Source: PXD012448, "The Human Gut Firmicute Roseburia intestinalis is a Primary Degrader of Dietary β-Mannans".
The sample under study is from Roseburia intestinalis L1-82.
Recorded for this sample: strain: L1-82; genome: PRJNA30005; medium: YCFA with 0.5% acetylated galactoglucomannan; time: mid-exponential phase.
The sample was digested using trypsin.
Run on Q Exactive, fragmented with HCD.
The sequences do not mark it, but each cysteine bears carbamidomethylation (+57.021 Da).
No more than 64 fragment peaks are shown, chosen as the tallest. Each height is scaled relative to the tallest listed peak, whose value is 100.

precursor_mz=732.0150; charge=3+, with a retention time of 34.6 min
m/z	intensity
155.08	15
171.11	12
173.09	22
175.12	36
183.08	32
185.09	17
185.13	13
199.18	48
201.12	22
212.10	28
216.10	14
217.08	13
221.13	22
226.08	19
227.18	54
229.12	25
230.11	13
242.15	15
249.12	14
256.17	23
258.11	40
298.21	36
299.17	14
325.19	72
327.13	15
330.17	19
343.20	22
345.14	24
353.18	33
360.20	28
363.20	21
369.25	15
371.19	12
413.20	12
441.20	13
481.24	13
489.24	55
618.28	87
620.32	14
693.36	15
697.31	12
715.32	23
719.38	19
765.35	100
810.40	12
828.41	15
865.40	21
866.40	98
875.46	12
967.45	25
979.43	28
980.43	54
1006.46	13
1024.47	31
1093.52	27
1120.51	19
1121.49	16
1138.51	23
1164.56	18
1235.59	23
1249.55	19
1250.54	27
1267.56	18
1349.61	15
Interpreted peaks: 171.11 (int(GI)), 173.09 (a2), 175.12 (y1), 183.08 (b2-H2O), 201.12 (int(DI-CO)), 217.08 (int(TD)), 221.13 (int(TF-CO)), 229.12 (int(DI)), 230.11 (a3), 242.15 (int(IQ)), 249.12 (int(TF)), 258.11 (b3), 299.17 (int(GIQ)), 327.13 (int(QTD-H2O)), 330.17 (int(TDI)), 343.20 (a4), 345.14 (int(QTD)), 353.18 (b4-H2O), 360.20 (y3), 371.19 (b4), 481.24 (b5-H2O), 489.24 (y4), 618.28 (y5), 697.31 (b7-H2O), 715.32 (b7), 765.35 (y6), 810.40 (b8-H2O), 828.41 (b8), 866.40 (y7), 967.45 (y8), 1006.46 (y9-H2O), 1024.47 (y9), 1120.51 (y10-H2O), 1121.49 (y10-NH3), 1138.51 (y10), 1249.55 (y11-H2O), 1250.54 (y11-H2O+i), 1267.56 (y11)
Best match: EAGIQTDIVENGTTFEENAR, probability 0.99
Modifications: none; Molecular formula: C91H144N26O37; Theoretical neutral mass: 2193.0186 Da; Precursor error: +2.1 ppm; From protein: dITP/XTP pyrophosphatase (rdgB, C7G7E9); Residues: 33-52; Residues the ladder does not order: E1-G3, Q5-D7, N18-A19
Apparently also in the isolation window: ILAALDGDITDSTR (2+, m/z 730.88): 227.18 (b2), 298.21 (b3), 363.20 (y3), 369.25 (b4), 979.43 (y9)